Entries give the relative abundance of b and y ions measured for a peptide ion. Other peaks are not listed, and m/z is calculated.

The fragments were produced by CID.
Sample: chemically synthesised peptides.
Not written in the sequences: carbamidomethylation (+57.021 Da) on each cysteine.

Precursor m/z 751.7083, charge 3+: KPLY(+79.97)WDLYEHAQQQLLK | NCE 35
226.155 1 b2
260.197 11 y2
339.239 2 b3
373.281 7 y3
414.751 1 y7++
442.191 2 b6++
483.280 72 y8++
498.733 1 b7++
501.340 7 y4
547.801 10 y9++
580.265 2 b8++
582.269 4 b4
629.398 40 y5
644.786 8 b9++
685.875 100 y11++
713.316 84 b10++
743.388 21 y12++
757.457 22 y6
768.348 2 b5
812.863 4 b12++
828.494 57 y7
836.428 10 y13++
876.893 12 b13++
883.375 21 b6
940.922 20 b14++
957.943 99 y14++
965.553 25 y8
996.459 14 b7
997.464 24 b15++
1014.485 38 y15++
1054.006 51 b16++
1063.011 40 y16++
1094.595 8 y9
1159.522 5 b8
1257.659 4 y10
1288.565 8 b9
1370.743 1 y11

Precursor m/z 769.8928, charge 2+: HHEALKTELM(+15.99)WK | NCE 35
275.125 26 b2
333.192 6 y2
404.168 3 b3
475.205 6 b4
480.228 6 y3
532.794 9 y8++
588.289 21 b5
593.312 12 y4
603.800 3 b10++
632.834 3 y10++
696.840 12 b11++
701.363 100 y11++
716.384 12 b6
722.354 6 y5
823.402 15 y6
946.474 9 b8
951.497 15 y7
1059.558 9 b9
1064.581 9 y8
1135.618 21 y9
1206.594 9 b10
1264.661 41 y10

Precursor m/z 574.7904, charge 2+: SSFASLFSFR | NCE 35
175.119 8 y1
322.187 59 y2
393.177 23 b4
409.219 50 y3
480.209 9 b5
487.758 71 y8++
531.274 3 y9++
556.288 100 y4
593.293 22 b6
669.372 30 y5
740.361 20 b7
756.404 69 y6
827.441 67 y7
974.509 33 y8

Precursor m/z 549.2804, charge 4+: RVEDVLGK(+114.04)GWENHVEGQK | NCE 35
233.126 2 y6+++
256.177 2 b2
271.140 2 y7+++
280.656 1 y5++
300.161 11 b5++
332.193 8 y3
349.185 7 y6++
356.703 9 b6++
376.181 1 y9+++
385.219 7 b3
395.188 3 y10+++
406.206 22 y7++
461.235 19 y4
461.905 10 b11+++
470.728 10 y8++
475.901 35 y11+++
494.908 99 y12+++
499.920 3 b12+++
500.246 70 b4
506.283 11 b8++
532.602 80 y13+++
560.304 21 y5
563.767 9 y9++
565.625 50 y14+++
578.629 5 b14+++
592.278 91 y10++
599.315 100 b5
603.967 4 y15+++
621.643 4 b15+++
627.833 4 b10++
640.650 4 b16+++
646.982 5 y16+++
680.004 2 y17+++
683.336 14 b17+++
692.354 9 b11++
697.363 4 y6
712.399 59 b6
713.347 48 y11++
741.858 94 y12++
749.376 3 b12++
769.420 14 b7
798.400 31 y13++
811.406 4 y7
817.905 4 b13++
867.440 1 b14++
931.961 2 b15++
940.448 2 y8
960.472 1 b16++
1183.549 2 y10

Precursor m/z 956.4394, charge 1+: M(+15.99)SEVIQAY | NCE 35
364.117 8 b3
381.177 4 y3
463.186 20 b4
494.261 8 y4
576.270 30 b5
593.329 4 y5
704.328 30 b6
722.372 2 y6
775.365 100 b7